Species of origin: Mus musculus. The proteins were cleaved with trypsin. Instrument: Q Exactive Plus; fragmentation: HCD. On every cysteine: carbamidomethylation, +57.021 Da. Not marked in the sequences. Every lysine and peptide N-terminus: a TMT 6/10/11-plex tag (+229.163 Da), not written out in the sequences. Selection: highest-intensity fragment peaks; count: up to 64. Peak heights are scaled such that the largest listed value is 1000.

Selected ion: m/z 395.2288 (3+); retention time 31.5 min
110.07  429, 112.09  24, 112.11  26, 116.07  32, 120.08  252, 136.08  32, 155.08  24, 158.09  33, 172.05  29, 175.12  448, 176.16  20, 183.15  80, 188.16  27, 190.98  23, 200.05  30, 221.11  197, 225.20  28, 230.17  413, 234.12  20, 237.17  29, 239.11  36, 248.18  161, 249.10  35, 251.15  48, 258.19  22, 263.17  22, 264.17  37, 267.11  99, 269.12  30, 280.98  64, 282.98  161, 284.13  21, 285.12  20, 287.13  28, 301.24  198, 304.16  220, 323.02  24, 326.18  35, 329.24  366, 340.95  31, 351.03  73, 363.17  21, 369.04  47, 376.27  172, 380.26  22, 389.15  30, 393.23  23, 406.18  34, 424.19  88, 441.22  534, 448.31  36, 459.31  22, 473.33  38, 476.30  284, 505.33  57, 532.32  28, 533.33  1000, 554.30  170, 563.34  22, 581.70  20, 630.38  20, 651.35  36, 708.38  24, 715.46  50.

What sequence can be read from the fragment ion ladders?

The 3+ precursor ion, m/z 395.2288, has neutral mass 1182.665 Da.

Take water plus a proton (19.018) as the start and read the y series from the C-terminus:
y1 175.12: +156.10 = R
y2 304.16: +129.04 = E
y3 441.22: +137.06 = H
y4 554.30: +113.08 = L/I
y5 651.35: +97.05 = P
y6 708.38: +57.03 = G
Whole peptide (MH+) minus the last y ion: 475.29 = possibly F + V, after taking off the terminal +229.16 (order not shown)

b-ion ladder, read starting at the N-terminus, from a single proton (1.007):
b1 329.24: +328.23 = V with the terminal +229.16
b2 476.30: +147.06 = F
b3 533.33: +57.03 = G
b4 630.38: +97.05 = P

The matched peptide is VFGPIHER, calculated mass 1182.671 Da. These steps cannot tell L from I.

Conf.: very high
Fragment matches: [(533.33, "b3+"), (441.22, "y3+"), (175.12, "y1+"), (110.07, "imm. H"), (230.17, "tag ion"), (329.24, "b1+"), (476.30, "b2+"), (120.08, "imm. F"), (304.16, "y2+"), (301.24, "a1+"), (221.11, "y3++"), (554.30, "y4+"), (267.11, "HE internal"), (424.19, "y3-NH3+"), (505.33, "a3+"), (251.15, "IH internal"), (239.11, "HE-CO internal"), (651.35, "y5+"), (448.31, "a2+"), (249.10, "HE-H2O internal"), (326.18, "y5++"), (158.09, "y1-NH3+"), (287.13, "y2-NH3+"), (112.09, "imm. R-NH3"), (155.08, "GP internal"), (708.38, "y6+"), (630.38, "b4+")]